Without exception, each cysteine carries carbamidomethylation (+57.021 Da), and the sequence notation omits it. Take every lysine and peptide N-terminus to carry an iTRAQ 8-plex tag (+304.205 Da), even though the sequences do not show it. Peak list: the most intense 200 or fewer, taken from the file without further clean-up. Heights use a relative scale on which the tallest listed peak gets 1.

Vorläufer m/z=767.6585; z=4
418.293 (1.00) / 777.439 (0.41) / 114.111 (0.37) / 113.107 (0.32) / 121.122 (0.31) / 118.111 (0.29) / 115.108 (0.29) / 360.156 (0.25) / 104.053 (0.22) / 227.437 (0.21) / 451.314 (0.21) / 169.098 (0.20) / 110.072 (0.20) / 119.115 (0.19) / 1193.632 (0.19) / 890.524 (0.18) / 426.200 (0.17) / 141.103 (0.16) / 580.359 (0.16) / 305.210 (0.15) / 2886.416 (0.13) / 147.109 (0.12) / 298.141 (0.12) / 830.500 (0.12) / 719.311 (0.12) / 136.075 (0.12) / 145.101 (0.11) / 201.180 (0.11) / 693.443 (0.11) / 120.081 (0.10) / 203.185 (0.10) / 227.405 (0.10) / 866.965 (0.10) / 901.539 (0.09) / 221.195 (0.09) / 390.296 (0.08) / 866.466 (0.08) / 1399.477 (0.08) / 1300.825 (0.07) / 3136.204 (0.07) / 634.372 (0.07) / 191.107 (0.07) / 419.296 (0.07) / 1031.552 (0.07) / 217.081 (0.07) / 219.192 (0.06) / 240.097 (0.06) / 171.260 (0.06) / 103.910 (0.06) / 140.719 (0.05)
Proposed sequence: IPFDLMDTVPAEQLYEAHLEK, probability 99%
Elemental formula: C126[13C]14H219N31[15N]2O41S | Theoretical neutral mass: 3066.6197 Da | Precursor error: -4.8 ppm | Bond coverage: 10 of 20 | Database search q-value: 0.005 | Observed mass: 3066.605 Da | Residues the ladder does not order: P2-D4, M6-V9, P10-L14, Y15-E16
What each peak is: imm M at 104.053, imm H at 110.072, tag reporter at 113.107, tag reporter at 114.111, tag reporter at 115.108, tag reporter at 118.111, tag reporter at 119.115, tag reporter at 121.122, imm Y at 136.075, internal PA-28 at 141.103, internal PA at 169.098, internal DT at 217.081, whole tag at 305.210, internal PFD at 360.156, a1 at 390.296, b1 at 418.293, b1 iso1 at 419.296, y1 at 451.314, y2 at 580.359, y3 at 693.443, b4 at 777.439, y4 at 830.500, y12^2 at 866.466, y12^2 iso1 at 866.965, b5 at 890.524, y5 at 901.539, y7 at 1193.632

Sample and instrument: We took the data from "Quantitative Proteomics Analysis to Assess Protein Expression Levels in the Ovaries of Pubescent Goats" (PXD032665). Species sampled: Capra hircus. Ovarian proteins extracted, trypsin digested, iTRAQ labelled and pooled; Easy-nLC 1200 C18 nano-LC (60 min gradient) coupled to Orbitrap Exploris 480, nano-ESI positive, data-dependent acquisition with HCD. Sample details: strain: Anhui white goat; material: ovary; itraq mix: prepubertal and pubertal ovaries. Protein cleavage by trypsin.